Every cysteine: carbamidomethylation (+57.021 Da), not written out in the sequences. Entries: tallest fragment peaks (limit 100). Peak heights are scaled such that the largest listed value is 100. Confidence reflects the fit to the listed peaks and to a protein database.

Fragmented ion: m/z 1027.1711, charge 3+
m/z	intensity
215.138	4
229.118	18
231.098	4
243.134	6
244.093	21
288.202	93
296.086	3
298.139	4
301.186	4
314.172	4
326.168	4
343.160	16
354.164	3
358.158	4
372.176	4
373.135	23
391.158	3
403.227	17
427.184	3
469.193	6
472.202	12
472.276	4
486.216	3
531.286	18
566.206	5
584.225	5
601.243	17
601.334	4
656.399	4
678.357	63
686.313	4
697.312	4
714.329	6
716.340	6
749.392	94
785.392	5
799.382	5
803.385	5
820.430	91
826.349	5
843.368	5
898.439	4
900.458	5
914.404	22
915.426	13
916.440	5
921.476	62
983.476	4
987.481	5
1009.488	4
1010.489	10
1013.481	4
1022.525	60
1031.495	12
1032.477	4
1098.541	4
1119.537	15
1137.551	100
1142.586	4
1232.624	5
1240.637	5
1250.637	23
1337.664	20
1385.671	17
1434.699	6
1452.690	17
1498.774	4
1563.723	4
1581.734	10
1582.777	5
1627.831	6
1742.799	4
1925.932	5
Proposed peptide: DLNEELEALKTELEDSLDTTAAFQDLR (high)
Mods: none; Precursor neutral mass: 3078.491 Da; Residues the ladder does not order: D1-L2, L9-E12, L26-R27
Explained peaks:
y2	288.202
y3	403.227
y4	531.286
y5	678.357
y6	749.392
y7	820.430
y8	921.476
y9	1022.525
y10	1137.551
y11	1250.637
y12	1337.664
y13	1452.690
y14	1581.734
b2	229.118
b3	343.160
b4	472.202
b5	601.243
b6	714.329
b7	843.368
b8	914.404
b12	1385.671
b16^2	915.426
y10-H2O	1119.537
y11-H2O	1232.624
y14-H2O	1563.723
b7-NH3	826.349
b9-H2O	1009.488
b17-NH3	1925.932
int EL-CO	215.138
int TE	231.098
int EL	243.134
int NE	244.093
int LEA	314.172
int EEL-H2O	354.164
int LED	358.158
int EEL	372.176
int NEE	373.135
int FQD	391.158
int LKTE	472.276
int LNEE	486.216

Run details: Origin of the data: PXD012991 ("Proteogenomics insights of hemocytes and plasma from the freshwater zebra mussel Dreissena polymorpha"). The sample was taken from Dreissena polymorpha. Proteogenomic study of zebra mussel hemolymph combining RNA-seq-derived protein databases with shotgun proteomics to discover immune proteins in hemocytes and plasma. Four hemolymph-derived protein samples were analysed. Protease used: trypsin. The peptides were measured on Q Exactive.